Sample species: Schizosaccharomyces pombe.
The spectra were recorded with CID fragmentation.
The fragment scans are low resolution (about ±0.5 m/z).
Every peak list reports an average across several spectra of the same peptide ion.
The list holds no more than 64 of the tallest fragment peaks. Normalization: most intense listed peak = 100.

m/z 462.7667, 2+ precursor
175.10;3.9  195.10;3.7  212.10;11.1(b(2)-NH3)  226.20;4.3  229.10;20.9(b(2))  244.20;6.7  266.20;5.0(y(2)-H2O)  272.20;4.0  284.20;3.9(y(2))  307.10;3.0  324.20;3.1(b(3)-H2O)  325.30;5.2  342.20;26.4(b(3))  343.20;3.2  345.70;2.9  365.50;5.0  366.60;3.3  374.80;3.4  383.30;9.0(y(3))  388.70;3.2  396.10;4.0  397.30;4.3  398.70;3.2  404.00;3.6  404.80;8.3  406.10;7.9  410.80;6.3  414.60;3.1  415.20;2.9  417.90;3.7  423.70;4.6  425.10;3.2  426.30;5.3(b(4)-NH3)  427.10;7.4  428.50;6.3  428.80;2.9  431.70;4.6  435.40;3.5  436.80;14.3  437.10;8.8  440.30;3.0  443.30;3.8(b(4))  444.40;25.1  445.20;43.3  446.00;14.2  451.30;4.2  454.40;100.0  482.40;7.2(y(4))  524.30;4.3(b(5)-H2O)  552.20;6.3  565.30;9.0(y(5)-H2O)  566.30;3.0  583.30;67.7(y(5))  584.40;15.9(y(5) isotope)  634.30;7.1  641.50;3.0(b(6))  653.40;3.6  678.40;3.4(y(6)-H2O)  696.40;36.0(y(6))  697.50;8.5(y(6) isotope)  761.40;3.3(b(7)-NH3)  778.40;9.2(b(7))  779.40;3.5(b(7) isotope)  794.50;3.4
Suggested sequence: NNITVVHK (0.99)
Formula: C40H69N13O12; Monoisotopic mass: 923.5189 Da; Intensity explained: 41%; Source protein: Isocitrate dehydrogenase [NAD] subunit 2, mitochondrial (idh2, Q9USP8); Protein positions: 207-214; Residues the ladder does not order: none